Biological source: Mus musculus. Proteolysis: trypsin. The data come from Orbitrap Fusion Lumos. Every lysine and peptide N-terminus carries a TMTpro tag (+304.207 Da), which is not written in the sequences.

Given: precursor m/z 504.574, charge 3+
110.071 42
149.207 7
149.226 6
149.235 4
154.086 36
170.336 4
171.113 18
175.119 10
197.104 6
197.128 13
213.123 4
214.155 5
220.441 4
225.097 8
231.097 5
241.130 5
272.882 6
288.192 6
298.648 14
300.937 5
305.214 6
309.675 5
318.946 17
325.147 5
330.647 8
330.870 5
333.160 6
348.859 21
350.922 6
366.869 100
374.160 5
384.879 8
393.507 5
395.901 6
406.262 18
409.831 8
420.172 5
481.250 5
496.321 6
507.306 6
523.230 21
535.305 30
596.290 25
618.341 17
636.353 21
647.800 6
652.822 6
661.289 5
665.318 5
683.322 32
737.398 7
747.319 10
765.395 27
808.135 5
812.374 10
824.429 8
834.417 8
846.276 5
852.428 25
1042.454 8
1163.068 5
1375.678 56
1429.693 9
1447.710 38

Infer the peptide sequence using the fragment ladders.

Charge 3+ and m/z 504.574 put the neutral mass of the precursor at 1510.700 Da.

The y ladder begins at 19.018 (water plus a proton) and is read from the C-terminus:
y1 175.119: +156.101 = R
y? 523.230: +348.111 = a gap, left open
y? 747.319: +224.089 = possibly H + S
Delta mass, final y ion to intact peptide (MH+): 764.39 = a gap, left open

From a start of one proton (1.007), the b ions read from the N-terminal end:
b1 406.262: +405.255 = T with the terminal +304.21
b2 535.305: +129.043 = E
b3 636.353: +101.048 = T
b4 765.395: +129.042 = E
b5 852.428: +87.033 = S

Joining the ladders at b 852.428 and y 523.230: 137.06 = H

That gives TETESH[gap 348.111]R; these steps do not settle the rest.

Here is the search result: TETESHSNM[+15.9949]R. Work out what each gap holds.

SNM[+15.9949] accounts for the 348.111 gap (calc. 348.110).
Whole peptide: calculated 1510.701 Da, measured 1510.700.

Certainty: 99%
Assignments: 175.119 = y1 +R | 523.230 = y4 +SNM[+15.9949] | 330.647 = y5++ +H | 747.319 = y6 +S | 374.160 = y6++ | 406.262 = b1 +T | 535.305 = b2 +E | 636.353 = b3 +T | 765.395 = b4 +E | 852.428 = b5 +S | 596.290 = y5-CH4SO | 298.648 = y5-CH4SO++ | 683.322 = y6-CH4SO | 1042.454 = y9-CH4SO | 618.341 = b3-H2O | 834.417 = b5-H2O | 507.306 = a2 | 737.398 = a4 | 824.429 = a5 | 110.071 = immonium H | 305.214 = cleaved tag